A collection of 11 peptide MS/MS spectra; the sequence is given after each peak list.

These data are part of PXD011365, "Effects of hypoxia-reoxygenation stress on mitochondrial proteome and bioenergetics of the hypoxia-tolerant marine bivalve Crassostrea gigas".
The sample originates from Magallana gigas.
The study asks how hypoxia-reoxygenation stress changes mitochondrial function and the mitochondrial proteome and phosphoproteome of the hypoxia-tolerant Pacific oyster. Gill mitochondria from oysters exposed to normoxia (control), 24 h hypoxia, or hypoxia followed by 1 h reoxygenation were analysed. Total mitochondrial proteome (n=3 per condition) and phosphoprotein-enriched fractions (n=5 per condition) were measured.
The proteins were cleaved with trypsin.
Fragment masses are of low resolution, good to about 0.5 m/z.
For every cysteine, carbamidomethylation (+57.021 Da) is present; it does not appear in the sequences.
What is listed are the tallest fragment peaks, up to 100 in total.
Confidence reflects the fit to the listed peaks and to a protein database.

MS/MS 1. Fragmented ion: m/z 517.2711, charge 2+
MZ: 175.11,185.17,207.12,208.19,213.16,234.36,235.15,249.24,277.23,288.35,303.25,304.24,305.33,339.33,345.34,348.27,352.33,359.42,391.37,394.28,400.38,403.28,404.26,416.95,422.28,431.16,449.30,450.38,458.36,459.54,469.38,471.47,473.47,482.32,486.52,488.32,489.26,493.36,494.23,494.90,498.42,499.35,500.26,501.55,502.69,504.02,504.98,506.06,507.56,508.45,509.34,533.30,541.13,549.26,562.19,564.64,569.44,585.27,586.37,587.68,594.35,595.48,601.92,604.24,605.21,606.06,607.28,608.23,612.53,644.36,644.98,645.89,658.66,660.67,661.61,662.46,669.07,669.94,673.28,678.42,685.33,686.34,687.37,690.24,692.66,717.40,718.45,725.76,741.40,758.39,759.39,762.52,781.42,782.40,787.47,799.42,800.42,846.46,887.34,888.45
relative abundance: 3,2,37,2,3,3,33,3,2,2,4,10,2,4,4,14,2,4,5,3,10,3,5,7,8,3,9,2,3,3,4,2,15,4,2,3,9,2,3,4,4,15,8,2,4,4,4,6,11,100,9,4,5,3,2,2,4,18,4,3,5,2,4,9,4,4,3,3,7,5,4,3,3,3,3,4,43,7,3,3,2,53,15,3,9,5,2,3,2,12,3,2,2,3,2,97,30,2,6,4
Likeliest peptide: SFLTYFQK - 0.99
Bonds covered: 4 of 7
Residues the ladder does not order: S1-F2, F6-K8
Annotation:
| m/z | ion |
|---|---|
| 422.28 | y3 |
| 585.27 | y4 |
| 686.34 | y5 |
| 799.42 | y6 |
| 400.38 | y6^2+ |
| 235.15 | b2 |
| 348.27 | b3 |
| 449.30 | b4 |
| 404.26 | y3-18 |
| 781.42 | y6-18 |
| 782.40 | y6-17 |
| 594.35 | b5-18 |
| 741.40 | b6-18 |
| 207.12 | a2 |
| 508.45 | precursor-18^2+ |
| 450.38 | b4 isotope |
| 586.37 | y4 isotope |
| 595.48 | b5-18 isotope |
| 687.37 | y5 isotope |
| 800.42 | y6 isotope |

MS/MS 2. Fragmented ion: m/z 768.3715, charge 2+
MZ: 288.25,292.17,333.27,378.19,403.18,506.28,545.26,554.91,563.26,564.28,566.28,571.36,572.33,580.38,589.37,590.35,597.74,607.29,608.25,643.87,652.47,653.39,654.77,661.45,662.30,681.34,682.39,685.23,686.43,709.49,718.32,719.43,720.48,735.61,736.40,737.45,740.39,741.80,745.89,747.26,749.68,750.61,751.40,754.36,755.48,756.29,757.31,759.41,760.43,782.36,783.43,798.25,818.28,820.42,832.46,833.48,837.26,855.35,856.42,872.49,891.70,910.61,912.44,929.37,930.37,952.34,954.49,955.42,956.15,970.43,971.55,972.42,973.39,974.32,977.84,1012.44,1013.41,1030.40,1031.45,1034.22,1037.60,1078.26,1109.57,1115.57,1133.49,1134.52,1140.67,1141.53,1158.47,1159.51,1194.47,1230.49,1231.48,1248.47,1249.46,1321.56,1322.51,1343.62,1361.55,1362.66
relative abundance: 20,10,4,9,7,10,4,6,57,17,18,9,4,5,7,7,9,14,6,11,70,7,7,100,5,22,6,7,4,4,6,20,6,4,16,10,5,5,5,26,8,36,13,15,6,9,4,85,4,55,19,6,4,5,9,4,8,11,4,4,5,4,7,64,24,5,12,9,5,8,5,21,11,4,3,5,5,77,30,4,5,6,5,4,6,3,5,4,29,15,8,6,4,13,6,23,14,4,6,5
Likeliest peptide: TLYQTFTDYDIR - 0.99
Bonds covered: 10 of 11
Residues the ladder does not order: T1-L2
Annotation:
| m/z | ion |
|---|---|
| 288.25 | y2 |
| 403.18 | y3 |
| 566.28 | y4 |
| 681.34 | y5 |
| 782.36 | y6 |
| 929.37 | y7 |
| 1030.40 | y8 |
| 1158.47 | y9 |
| 1321.56 | y10 |
| 661.45 | y10^2+ |
| 378.19 | b3 |
| 506.28 | b4 |
| 607.29 | b5 |
| 754.36 | b6 |
| 855.35 | b7 |
| 970.43 | b8 |
| 1133.49 | b9 |
| 1248.47 | b10 |
| 1361.55 | b11 |
| 912.44 | y7-17 |
| 1012.44 | y8-18 |
| 652.47 | y10-18^2+ |
| 589.37 | b5-18 |
| 736.40 | b6-18 |
| 952.34 | b8-18 |
| 1115.57 | b9-18 |
| 1230.49 | b10-18 |
| 1343.62 | b11-18 |
| 759.41 | precursor-18^2+ |
| 608.25 | b5 isotope |
| 682.39 | y5 isotope |
| 755.48 | b6 isotope |
| 783.43 | y6 isotope |
| 856.42 | b7 isotope |
| 930.37 | y7 isotope |
| 971.55 | b8 isotope |
| 1031.45 | y8 isotope |
| 1134.52 | b9 isotope |
| 1159.51 | y9 isotope |
| 1249.46 | b10 isotope |
| 1322.51 | y10 isotope |
| 1362.66 | b11 isotope |

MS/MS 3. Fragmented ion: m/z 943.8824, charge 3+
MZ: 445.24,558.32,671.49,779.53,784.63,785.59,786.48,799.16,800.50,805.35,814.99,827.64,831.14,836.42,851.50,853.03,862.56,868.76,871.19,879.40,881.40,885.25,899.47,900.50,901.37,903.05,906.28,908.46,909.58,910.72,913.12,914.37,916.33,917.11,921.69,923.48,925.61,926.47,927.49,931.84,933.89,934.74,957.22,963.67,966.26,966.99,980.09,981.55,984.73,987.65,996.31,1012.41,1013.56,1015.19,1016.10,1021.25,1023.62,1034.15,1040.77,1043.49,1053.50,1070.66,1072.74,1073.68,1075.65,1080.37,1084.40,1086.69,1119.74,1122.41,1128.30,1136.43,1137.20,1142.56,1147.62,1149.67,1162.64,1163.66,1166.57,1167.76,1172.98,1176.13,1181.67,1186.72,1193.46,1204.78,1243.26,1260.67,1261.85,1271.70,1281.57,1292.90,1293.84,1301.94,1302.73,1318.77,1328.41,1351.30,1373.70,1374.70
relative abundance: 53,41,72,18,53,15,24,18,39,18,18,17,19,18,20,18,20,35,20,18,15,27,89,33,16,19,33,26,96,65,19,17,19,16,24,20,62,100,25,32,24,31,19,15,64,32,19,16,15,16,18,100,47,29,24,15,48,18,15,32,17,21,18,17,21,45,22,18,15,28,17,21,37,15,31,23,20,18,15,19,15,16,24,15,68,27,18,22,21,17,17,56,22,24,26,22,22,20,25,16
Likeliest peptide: LLPVYTLVLPTAVMGVSQYIIIQAAR - 0.99
Bonds covered: 12 of 25
Residues the ladder does not order: L1-L7, P10-M14, G15-V16, Q18-Y19, Q23-A24
Annotation:
| m/z | ion |
|---|---|
| 445.24 | y4 |
| 558.32 | y5 |
| 671.49 | y6 |
| 784.63 | y7 |
| 1075.65 | y9 |
| 1162.64 | y10 |
| 1318.77 | y12 |
| 909.58 | y17^2+ |
| 966.26 | y18^2+ |
| 800.50 | b7 |
| 899.47 | b8 |
| 1023.62 | b19^2+ |
| 1080.37 | b20^2+ |
| 1193.46 | b22^2+ |
| 1292.90 | b24^2+ |
| 1328.41 | b25^2+ |
| 785.59 | y7 isotope |
| 900.50 | b8 isotope |

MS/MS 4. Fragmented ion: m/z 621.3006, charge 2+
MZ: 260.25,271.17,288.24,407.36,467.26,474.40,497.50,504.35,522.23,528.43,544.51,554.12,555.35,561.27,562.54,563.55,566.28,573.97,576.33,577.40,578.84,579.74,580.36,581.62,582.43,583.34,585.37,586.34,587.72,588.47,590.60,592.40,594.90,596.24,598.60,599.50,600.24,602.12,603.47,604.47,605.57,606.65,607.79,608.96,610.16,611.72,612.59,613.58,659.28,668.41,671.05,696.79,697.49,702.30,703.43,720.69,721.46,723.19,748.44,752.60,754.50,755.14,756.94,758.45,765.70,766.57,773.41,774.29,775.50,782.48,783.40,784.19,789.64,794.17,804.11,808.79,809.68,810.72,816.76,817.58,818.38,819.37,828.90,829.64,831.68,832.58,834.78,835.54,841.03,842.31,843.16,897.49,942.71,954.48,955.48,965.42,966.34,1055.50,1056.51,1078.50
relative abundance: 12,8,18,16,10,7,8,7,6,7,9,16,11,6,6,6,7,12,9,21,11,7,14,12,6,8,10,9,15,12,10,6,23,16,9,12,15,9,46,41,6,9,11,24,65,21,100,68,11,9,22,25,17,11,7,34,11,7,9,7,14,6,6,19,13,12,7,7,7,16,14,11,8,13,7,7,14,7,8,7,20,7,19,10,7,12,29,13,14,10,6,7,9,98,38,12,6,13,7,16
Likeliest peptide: WTGDNNFFIK - 0.99
Bonds covered: 7 of 9
Residues the ladder does not order: N6-F7, I9-K10
Annotation:
| m/z | ion |
|---|---|
| 260.25 | y2 |
| 407.36 | y3 |
| 668.41 | y5 |
| 782.48 | y6 |
| 897.49 | y7 |
| 954.48 | y8 |
| 1055.50 | y9 |
| 528.43 | y9^2+ |
| 288.24 | b2 |
| 818.38 | b7-17 |
| 965.42 | b8-17 |
| 1078.50 | b9-17 |
| 612.59 | precursor-18^2+ |
| 819.37 | b7-17 isotope |
| 955.48 | y8 isotope |
| 966.34 | b8-17 isotope |
| 1056.51 | y9 isotope |

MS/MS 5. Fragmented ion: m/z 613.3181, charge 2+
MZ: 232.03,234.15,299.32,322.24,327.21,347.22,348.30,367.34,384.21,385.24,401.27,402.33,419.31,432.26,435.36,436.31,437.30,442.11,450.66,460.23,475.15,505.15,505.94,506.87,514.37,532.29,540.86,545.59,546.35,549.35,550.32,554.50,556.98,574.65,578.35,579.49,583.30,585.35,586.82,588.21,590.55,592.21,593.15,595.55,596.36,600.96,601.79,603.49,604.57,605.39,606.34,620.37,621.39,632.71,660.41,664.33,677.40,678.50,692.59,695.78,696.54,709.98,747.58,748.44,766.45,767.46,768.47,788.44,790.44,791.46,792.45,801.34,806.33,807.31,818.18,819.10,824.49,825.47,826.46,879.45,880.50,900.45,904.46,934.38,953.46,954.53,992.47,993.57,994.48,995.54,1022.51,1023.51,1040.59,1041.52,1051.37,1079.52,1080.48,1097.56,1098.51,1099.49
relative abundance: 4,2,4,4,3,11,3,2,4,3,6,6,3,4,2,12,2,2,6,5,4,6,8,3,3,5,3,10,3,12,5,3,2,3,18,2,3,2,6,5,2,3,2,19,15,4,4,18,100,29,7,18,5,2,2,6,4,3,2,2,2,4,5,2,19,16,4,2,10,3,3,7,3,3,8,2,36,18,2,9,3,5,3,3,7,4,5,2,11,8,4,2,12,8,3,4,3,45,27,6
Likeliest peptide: KGSEGFAINFR - 0.99
Bonds covered: 9 of 10
Residues the ladder does not order: F10-R11
Annotation:
| m/z | ion |
|---|---|
| 322.24 | y2 |
| 436.31 | y3 |
| 549.35 | y4 |
| 620.37 | y5 |
| 767.46 | y6 |
| 824.49 | y7 |
| 953.46 | y8 |
| 1040.59 | y9 |
| 1097.56 | y10 |
| 677.40 | b7 |
| 790.44 | b8 |
| 904.46 | b9 |
| 532.29 | y4-17 |
| 1022.51 | y9-18 |
| 1079.52 | y10-18 |
| 660.41 | b7-17 |
| 578.35 | a6 |
| 604.57 | precursor-18^2+ |
| 437.30 | y3 isotope |
| 550.32 | y4 isotope |
| 621.39 | y5 isotope |
| 768.47 | y6 isotope |
| 791.46 | b8 isotope |
| 825.47 | y7 isotope |
| 954.53 | y8 isotope |
| 1041.52 | y9 isotope |
| 1098.51 | y10 isotope |

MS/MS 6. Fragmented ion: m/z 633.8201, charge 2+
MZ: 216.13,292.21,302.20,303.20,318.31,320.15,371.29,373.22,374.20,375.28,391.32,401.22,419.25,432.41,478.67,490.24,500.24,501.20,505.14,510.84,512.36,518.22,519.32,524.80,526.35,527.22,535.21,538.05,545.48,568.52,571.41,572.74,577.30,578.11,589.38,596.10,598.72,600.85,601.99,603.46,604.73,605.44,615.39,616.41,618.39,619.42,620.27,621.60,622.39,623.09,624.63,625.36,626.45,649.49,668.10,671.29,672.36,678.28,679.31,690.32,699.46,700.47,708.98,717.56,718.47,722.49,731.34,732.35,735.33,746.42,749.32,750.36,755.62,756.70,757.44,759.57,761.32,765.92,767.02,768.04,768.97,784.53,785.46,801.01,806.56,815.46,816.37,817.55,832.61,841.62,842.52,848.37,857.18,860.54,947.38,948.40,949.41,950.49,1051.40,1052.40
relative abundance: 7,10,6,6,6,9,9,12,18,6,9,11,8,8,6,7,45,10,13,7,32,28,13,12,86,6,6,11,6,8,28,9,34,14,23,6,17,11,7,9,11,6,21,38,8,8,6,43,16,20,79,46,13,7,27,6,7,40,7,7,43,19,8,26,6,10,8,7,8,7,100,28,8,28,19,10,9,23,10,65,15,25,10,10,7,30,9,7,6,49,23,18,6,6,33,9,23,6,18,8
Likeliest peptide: AFVTVATDNNSK - 0.99
Bonds covered: 6 of 11
Residues the ladder does not order: A1-F2, D8-K12
Annotation:
| m/z | ion |
|---|---|
| 577.30 | y5 |
| 678.28 | y6 |
| 749.32 | y7 |
| 848.37 | y8 |
| 949.41 | y9 |
| 524.80 | y10^2+ |
| 318.31 | b3 |
| 419.25 | b4 |
| 518.22 | b5 |
| 589.38 | b6 |
| 690.32 | b7 |
| 216.13 | y2-18 |
| 731.34 | y7-18 |
| 401.22 | b4-18 |
| 500.24 | b5-18 |
| 571.41 | b6-18 |
| 672.36 | b7-18 |
| 490.24 | a5 |
| 624.63 | precursor-18^2+ |
| 501.20 | b5-18 isotope |
| 519.32 | b5 isotope |
| 578.11 | y5 isotope |
| 679.31 | y6 isotope |
| 750.36 | y7 isotope |
| 950.49 | y9 isotope |

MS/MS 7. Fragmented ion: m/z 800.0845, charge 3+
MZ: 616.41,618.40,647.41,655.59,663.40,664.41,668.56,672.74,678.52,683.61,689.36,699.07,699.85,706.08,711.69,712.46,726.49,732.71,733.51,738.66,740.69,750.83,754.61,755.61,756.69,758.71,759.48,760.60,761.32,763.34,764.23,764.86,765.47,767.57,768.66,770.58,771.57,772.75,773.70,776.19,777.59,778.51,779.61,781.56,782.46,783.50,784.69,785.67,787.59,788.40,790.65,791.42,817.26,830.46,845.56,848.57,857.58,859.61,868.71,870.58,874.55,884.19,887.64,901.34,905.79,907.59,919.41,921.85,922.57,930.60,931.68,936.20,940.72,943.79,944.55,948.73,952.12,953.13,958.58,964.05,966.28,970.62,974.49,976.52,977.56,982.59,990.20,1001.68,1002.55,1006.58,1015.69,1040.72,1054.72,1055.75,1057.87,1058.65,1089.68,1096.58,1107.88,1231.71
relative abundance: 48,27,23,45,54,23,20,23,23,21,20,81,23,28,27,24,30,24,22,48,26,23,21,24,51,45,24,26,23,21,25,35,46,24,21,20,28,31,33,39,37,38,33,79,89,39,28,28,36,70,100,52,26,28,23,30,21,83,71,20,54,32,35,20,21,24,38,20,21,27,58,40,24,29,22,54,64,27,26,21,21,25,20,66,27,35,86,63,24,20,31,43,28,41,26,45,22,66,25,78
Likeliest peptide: LYQEEPPPELIIGADTIVTDGK - 0.90
Bonds covered: 10 of 21
Residues the ladder does not order: L1-E5, P8-I11, D15-T16, D20-K22
Annotation:
| m/z | ion |
|---|---|
| 848.57 | y8 |
| 919.41 | y9 |
| 976.52 | y10 |
| 1089.68 | y11 |
| 771.57 | y15^2+ |
| 868.71 | y17^2+ |
| 663.40 | b5 |
| 655.59 | b11^2+ |
| 776.19 | b14^2+ |
| 884.19 | b16^2+ |
| 940.72 | b17^2+ |
| 990.20 | b18^2+ |
| 1040.72 | b19^2+ |
| 664.41 | b5 isotope |
| 977.56 | y10 isotope |

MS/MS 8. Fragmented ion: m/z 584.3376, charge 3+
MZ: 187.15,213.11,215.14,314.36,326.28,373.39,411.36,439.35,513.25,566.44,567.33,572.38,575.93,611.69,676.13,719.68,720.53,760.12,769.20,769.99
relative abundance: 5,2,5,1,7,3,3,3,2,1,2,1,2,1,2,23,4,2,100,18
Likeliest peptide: TLVSEEVEQLHLILK - 0.90
Bonds covered: 3 of 14
Residues the ladder does not order: T1-L2, S4-L12, I13-K15
Annotation:
| m/z | ion |
|---|---|
| 373.39 | y3 |
| 719.68 | y12^2+ |
| 769.20 | y13^2+ |
| 215.14 | b2 |
| 314.36 | b3 |

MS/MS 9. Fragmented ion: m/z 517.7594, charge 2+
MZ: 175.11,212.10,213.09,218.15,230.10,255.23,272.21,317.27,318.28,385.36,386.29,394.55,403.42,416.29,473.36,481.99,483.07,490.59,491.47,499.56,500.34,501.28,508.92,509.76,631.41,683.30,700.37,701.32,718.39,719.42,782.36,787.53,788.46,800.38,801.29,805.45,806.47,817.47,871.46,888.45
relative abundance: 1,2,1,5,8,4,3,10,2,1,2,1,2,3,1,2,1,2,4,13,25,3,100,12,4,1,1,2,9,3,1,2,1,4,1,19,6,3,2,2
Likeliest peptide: DNSSNTVVAK - 0.99
Bonds covered: 7 of 9
Residues the ladder does not order: D1-N2, N5-T6
Annotation:
| m/z | ion |
|---|---|
| 218.15 | y2 |
| 317.27 | y3 |
| 416.29 | y4 |
| 631.41 | y6 |
| 718.39 | y7 |
| 805.45 | y8 |
| 230.10 | b2 |
| 817.47 | b8 |
| 888.45 | b9 |
| 500.34 | y5-17 |
| 800.38 | b8-17 |
| 508.92 | precursor-18^2+ |
| 719.42 | y7 isotope |
| 801.29 | b8-17 isotope |
| 806.47 | y8 isotope |

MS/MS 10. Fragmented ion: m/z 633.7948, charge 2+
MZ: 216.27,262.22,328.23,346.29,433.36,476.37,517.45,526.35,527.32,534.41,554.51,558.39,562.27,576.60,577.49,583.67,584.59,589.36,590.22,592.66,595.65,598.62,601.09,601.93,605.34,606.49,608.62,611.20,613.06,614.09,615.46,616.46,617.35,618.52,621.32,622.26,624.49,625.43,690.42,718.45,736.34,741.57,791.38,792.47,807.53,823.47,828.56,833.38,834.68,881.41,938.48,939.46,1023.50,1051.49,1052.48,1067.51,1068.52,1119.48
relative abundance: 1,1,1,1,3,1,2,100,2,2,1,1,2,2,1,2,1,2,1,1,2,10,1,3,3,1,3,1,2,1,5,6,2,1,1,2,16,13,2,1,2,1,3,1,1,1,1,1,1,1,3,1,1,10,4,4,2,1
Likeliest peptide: TNPM[Oxidation]AMETISR - 0.90 / TNPMAM[Oxidation]ETISR - 0.05
The peaks do not settle the modification site.
Bonds covered: 3 of 10
Residues the ladder does not order: T1-N2, P3-M6, T8-R11
Annotation, taking the likeliest candidate:
| m/z | ion |
|---|---|
| 605.34 | y5 |
| 1051.49 | y9 |
| 526.35 | y9^2+ |
| 791.38 | b7 |
| 624.49 | precursor-18^2+ |
| 606.49 | y5 isotope |
| 792.47 | b7 isotope |
| 1052.48 | y9 isotope |

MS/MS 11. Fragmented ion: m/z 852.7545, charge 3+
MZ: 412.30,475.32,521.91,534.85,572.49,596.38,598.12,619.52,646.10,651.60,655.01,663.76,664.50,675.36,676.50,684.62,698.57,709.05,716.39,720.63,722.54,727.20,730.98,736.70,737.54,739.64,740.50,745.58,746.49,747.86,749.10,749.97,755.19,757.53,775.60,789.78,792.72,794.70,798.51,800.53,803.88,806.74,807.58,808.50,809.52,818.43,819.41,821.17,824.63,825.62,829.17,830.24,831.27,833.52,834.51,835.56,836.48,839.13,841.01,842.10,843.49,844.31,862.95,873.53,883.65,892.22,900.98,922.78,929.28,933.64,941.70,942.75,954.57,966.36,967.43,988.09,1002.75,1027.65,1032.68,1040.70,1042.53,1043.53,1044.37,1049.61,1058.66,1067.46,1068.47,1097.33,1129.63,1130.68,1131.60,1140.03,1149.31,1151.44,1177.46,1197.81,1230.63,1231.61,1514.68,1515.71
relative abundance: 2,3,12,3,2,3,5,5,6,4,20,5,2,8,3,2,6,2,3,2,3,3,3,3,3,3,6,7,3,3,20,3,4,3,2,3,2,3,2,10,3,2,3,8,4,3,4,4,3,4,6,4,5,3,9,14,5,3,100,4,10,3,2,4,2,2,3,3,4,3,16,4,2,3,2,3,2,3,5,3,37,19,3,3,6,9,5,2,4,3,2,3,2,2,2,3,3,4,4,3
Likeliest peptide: LQQAGDSGPNVSTASTPGNVSIQEAK - 0.90
Bonds covered: 5 of 25
Residues the ladder does not order: L1-V11, S12-A14, S15-T16, P17-V20, S21-I22, Q23-K26
Annotation:
| m/z | ion |
|---|---|
| 475.32 | y4 |
| 675.36 | y6 |
| 1042.53 | y10 |
| 521.91 | y10^2+ |
| 1230.63 | y12 |
| 1067.46 | b11 |
| 1514.68 | b16 |
| 941.70 | b20^2+ |
| 655.01 | b14-18^2+ |
| 749.10 | b16-18^2+ |
| 676.50 | y6 isotope |
| 1043.53 | y10 isotope |
| 1068.47 | b11 isotope |
| 1515.71 | b16 isotope |